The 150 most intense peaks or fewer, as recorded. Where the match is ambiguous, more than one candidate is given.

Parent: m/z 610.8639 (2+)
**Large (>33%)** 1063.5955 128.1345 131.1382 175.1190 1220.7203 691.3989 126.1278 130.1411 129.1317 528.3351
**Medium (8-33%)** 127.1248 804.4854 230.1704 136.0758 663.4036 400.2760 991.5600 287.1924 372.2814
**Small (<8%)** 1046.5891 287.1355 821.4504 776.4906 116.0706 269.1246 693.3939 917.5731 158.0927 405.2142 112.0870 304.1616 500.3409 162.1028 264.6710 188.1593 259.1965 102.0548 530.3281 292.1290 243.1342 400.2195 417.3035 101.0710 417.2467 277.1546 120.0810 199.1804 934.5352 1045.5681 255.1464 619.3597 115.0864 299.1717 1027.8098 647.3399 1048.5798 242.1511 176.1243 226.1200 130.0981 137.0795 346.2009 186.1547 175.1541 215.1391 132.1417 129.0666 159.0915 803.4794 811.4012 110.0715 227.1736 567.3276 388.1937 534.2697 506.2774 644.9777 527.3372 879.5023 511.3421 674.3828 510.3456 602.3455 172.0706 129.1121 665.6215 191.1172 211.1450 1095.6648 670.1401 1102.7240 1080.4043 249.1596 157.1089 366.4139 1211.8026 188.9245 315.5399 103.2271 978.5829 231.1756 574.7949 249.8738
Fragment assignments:
101.0710 immonium Q
102.0548 immonium E
112.0870 immonium R-NH3
126.1278 reporter ion
127.1248 reporter ion
128.1345 reporter ion
129.1121 immonium R
129.1317 reporter ion
130.1411 reporter ion
131.1382 reporter ion
132.1417 reporter ion isotope
136.0758 immonium Y
137.0795 immonium Y isotope
157.1089 y(1)-H2O
158.0927 y(1)-NH3
175.1190 y(1)
176.1243 y(1) isotope
199.1804 int LI-CO
215.1391 int IE-CO
227.1736 int LI
230.1704 intact tag
231.1756 intact tag isotope
242.1511 int IQ
243.1342 int IE
249.1596 int YL-CO
259.1965 a(1)
277.1546 int YL
287.1355 y(2)-NH3
287.1924 b(1)
292.1290 int QY
304.1616 y(2)
372.2814 a(2)
400.2195 y(3)-NH3
400.2760 b(2)
405.2142 int IQY
417.2467 y(3)
500.3409 a(3)
528.3351 b(3)
530.3281 y(4)
602.3455 precursor-NH3++
663.4036 a(4)
691.3989 b(4)
693.3939 y(5)
776.4906 a(5)
804.4854 b(5)
821.4504 y(6)
917.5731 b(6)
934.5352 y(7)
1220.7203 precursor
Top hit: [TMT6plex]-GIQYLIER
Assignment confidence: firm, 99%
Could also be: none
Modifications: a TMT 6/10/11-plex tag on the N-terminus | Error: +0.4 ppm | Residues whose order the peaks leave open: none

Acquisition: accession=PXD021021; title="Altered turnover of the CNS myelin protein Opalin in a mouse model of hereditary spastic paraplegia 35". Source organism: Mus musculus. Recorded for this sample: material: brain myelin; mixed conditions: wild type and FA2H knockout at 6, 13 and 17 months. The digestion used trypsin. Data were collected on LTQ Orbitrap Velos. These are deconvoluted peaks, so an ion of higher charge, the precursor included, can appear at its 1+ m/z.